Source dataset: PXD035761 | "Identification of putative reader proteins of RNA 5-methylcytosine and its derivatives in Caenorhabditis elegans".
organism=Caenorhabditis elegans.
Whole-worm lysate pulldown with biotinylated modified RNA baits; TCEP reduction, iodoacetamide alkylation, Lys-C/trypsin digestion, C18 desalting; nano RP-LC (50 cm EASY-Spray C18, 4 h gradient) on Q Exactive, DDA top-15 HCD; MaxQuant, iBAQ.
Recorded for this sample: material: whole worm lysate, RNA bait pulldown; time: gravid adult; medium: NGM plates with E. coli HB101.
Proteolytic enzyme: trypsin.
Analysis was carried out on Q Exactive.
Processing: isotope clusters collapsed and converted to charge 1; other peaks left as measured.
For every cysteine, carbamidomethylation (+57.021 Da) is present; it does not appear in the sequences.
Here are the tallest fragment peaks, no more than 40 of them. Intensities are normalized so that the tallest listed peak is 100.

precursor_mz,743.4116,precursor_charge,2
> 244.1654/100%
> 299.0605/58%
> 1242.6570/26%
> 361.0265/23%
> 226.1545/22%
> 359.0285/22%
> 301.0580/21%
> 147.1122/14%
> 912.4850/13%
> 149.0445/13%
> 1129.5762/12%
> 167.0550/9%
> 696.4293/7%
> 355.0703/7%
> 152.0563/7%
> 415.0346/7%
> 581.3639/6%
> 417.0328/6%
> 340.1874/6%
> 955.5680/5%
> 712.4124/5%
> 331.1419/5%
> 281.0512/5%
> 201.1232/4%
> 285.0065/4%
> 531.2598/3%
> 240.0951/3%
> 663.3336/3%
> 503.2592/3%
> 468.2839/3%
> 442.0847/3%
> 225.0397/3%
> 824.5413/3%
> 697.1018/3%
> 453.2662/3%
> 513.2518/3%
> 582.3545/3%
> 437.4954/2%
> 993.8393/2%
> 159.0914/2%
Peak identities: 147.1122 y1, 244.1654 y2, 696.4293 y6, 955.5680 y8, 331.1419 b3, 531.2598 b5, 1129.5762 b10, 1242.6570 b11, 226.1545 y2-H2O, 581.3639 y5-H2O, 582.3545 y5-NH3, 513.2518 b5-H2O, 201.1232 internal TV, 340.1874 internal PEL, 468.2839 internal KPEL
Match: LGCTVMKPELIPK - 0.99
Modified residues: only the fixed ones; Monoisotopic mass: 1484.8095 Da; Error: -0.6 ppm; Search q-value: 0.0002; From protein: RRM domain-containing protein (nifk-1, Q22135); Measured neutral mass: 1484.809 Da; Residues whose order the peaks leave open: L1-C3, T4-V5, M6-K7, P8-L10